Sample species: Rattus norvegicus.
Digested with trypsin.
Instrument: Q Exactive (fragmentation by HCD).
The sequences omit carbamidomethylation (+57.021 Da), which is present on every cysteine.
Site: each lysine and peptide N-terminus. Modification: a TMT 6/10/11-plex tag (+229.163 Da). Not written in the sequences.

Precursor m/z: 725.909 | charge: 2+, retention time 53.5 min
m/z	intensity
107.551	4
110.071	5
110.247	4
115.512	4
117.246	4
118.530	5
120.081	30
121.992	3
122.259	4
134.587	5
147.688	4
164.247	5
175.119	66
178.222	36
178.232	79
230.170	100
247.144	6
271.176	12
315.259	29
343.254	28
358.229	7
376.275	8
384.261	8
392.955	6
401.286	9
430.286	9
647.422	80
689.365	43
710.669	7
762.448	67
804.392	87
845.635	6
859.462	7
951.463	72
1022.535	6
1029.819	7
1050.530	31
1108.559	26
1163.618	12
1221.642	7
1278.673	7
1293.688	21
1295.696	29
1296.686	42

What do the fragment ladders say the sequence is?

The precursor sits at m/z 725.909 with charge 2+, so the neutral mass is 1449.803 Da.

y series, read from the C-terminus, beginning at water plus a proton (19.018):
y1 175.119: +156.101 = R
y3 401.286: +226.167 = maybe L/I + L/I
y5 647.422: +246.136 = a gap, perhaps F + V
y6 762.448: +115.026 = D
y ion 1108.559: +346.111 = a gap, perhaps C(+57.02) + W
From the final y ion to the full peptide (MH+): 342.25 = L/I with the terminal +229.16

b series, N-terminal end first, starting from the mass of a proton (1.007):
b1 343.254: +342.247 = L/I with the terminal +229.16
b2 430.286: +87.032 = S
b ion 689.365: +259.079 = a stretch of undetermined residues
b ion 804.392: +115.027 = D
b ion 951.463: +147.071 = F
b ion 1050.530: +99.067 = V
b ion 1163.618: +113.088 = L/I
Beyond the last b ion, up to the whole peptide (MH+, less water): 269.18 = a gap, perhaps L/I + R

Given the precursor mass, the b ion at 1163.618 and the y ion at 175.119 break bonds that are 113.08 apart: L/I

These steps get as far as LS[gap 259.079]DFVLLR, leaving the gaps open. Any L could be I.

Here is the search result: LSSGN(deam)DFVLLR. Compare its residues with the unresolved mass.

Gap 259.079 -> SGN(deam) (259.080)
Calculated mass 1449.803 Da; observed 1449.803 Da.

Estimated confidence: firm
Ions assigned:
| m/z | ion |
|---|---|
| 120.081 | imm F |
| 175.119 | y1 |
| 230.170 | whole tag |
| 247.144 | int. FV |
| 271.176 | y2-NH3 |
| 315.259 | a1 |
| 343.254 | b1 |
| 384.261 | y3-NH3 |
| 401.286 | y3 |
| 430.286 | b2 |
| 647.422 | y5 |
| 689.365 | b5 |
| 762.448 | y6 |
| 804.392 | b6 |
| 859.462 | y7-H2O |
| 951.463 | b7 |
| 1022.535 | a8 |
| 1050.530 | b8 |
| 1108.559 | y10 |
| 1163.618 | b9 |